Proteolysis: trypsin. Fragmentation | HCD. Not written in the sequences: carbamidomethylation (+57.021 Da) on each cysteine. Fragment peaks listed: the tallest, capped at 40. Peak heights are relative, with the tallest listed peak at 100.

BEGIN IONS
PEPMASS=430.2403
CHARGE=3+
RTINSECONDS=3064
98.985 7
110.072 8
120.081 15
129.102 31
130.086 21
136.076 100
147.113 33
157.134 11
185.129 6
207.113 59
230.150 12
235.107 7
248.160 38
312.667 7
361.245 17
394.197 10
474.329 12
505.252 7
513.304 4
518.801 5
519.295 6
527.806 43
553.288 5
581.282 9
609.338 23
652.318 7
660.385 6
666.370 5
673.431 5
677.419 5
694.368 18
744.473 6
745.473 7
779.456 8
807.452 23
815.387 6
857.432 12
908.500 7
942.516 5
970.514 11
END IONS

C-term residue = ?
K, lysine.

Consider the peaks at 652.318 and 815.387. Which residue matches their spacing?
The step is 163.069; tyrosine (Y) has residue mass 163.063 and matches it.

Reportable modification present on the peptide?
No, there is none to report.

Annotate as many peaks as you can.
- y1, 147.113
- y2, 248.160
- y3, 361.245
- y4, 474.329
- y8++, 527.806
- y9++, 609.338
- b2, 235.107
- b4, 505.252
- b5, 652.318
- b6, 815.387
- y1-H2O, 129.102
- y1-NH3, 130.086
- y2-H2O, 230.150
- y8-H2O++, 518.801
- y8-NH3++, 519.295
- a2, 207.113
- int YNRF, 581.282
- imm F, 120.081
- imm Y, 136.076

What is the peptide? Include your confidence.
AYNRFYLLTK (very strong)

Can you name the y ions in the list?
y1, y2, y3, y4, y8 and y9.

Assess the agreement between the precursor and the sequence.
With a calculated m/z of 430.2398, the error comes to +1.2 ppm.

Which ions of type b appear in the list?
b2, b4, b5 and b6.